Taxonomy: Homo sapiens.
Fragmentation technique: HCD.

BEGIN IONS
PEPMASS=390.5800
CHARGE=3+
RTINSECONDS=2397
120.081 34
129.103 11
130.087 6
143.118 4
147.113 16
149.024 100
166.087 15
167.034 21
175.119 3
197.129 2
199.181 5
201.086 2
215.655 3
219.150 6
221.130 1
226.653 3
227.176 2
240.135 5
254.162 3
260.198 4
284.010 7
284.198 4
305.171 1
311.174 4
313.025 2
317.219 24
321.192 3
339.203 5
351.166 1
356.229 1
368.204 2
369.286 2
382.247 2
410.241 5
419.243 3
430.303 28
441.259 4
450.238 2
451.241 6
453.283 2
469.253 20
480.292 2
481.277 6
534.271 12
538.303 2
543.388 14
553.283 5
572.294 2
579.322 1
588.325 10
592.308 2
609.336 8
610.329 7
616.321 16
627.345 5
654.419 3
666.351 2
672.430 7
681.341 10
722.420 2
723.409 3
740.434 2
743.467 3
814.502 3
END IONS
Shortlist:
- QKVAAEILGIK - 0.99
Modified residues: none; Monoisotopic mass: 1168.7180 Da; Share of listed intensity explained: 34%; Bond coverage: 8 of 10; Organism: Homo sapiens; Precursor neutral mass: 1168.718 Da
Annotation:
- 430.303: y4
- 317.219: y3
- 147.113: y1
- 543.388: y5
- 129.103: y1-H2O
- 609.336: b6-H2O
- 672.430: y6
- 130.087: y1-NH3
- 481.277: b5-NH3
- 339.203: b3-NH3
- 410.241: b4-NH3
- 627.345: b6
- 240.135: b2-NH3
- 260.198: y2
- 284.198: int ILG
- 723.409: b7-NH3
- 654.419: y6-H2O
- 743.467: y7
- 814.502: y8
- 215.655: y4++
- 722.420: b7-H2O
- 740.434: b7
- 480.292: b5-H2O
- 305.171: b6-H2O++
- 356.229: b3